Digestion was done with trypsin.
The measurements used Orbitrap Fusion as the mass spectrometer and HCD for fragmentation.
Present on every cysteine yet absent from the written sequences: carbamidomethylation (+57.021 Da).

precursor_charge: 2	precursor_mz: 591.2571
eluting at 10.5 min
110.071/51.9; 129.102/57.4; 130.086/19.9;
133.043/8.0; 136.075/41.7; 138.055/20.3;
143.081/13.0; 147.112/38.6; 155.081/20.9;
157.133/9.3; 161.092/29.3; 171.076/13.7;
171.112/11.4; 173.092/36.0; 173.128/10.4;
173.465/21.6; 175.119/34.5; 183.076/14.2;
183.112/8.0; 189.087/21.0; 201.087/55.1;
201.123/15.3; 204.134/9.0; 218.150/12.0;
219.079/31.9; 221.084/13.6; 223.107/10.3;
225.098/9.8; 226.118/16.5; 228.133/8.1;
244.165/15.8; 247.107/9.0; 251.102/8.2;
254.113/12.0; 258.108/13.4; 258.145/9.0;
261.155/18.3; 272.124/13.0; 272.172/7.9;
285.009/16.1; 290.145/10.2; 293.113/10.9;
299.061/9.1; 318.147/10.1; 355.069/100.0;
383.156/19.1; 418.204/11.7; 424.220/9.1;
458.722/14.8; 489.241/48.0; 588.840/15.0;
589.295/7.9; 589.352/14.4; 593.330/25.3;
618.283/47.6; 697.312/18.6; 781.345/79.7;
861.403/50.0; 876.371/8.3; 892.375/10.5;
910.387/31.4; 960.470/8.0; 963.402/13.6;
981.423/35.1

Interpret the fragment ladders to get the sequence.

For precursor m/z 591.2571 and charge 2+: neutral mass 1180.500 Da.

y series, C-terminal residue first, counted from water plus a proton (19.018):
y1 175.119: +156.101 = R
y2 290.145: +115.026 = D
y3 418.204: +128.059 = Q
y4 489.241: +71.037 = A
y5 618.283: +129.042 = E
y6 781.345: +163.062 = Y
y7 910.387: +129.042 = E
y8 981.423: +71.036 = A
Delta mass, final y ion to intact peptide (MH+): 200.08 = a mass that would fit A + E

Take a proton (1.007) as the start and read the b series from the N-terminus:
b2 201.087: +200.080 = a mass that would fit A + E
b3 272.124: +71.037 = A
b? 892.375: +620.251 = residues not identified by this step
Final b -> MH+ less water: 271.12 = a mass that would fit D + R

These steps get as far as <200.080>AEYEAQDR, leaving the gaps open.

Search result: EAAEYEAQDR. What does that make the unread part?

- EA: calculated 200.080, observed 200.080
Total: 1180.500 Da calculated, 1180.500 Da from the precursor.

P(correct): 0.99
Fragment annotation:
136.075 → immonium Y
173.092 → a2
175.119 → y1
183.076 → b2-H2O
201.087 → b2
254.113 → b3-H2O
272.124 → b3
290.145 → y2
383.156 → b4-H2O
418.204 → y3
489.241 → y4
618.283 → y5
781.345 → y6
892.375 → b8
910.387 → y7
981.423 → y8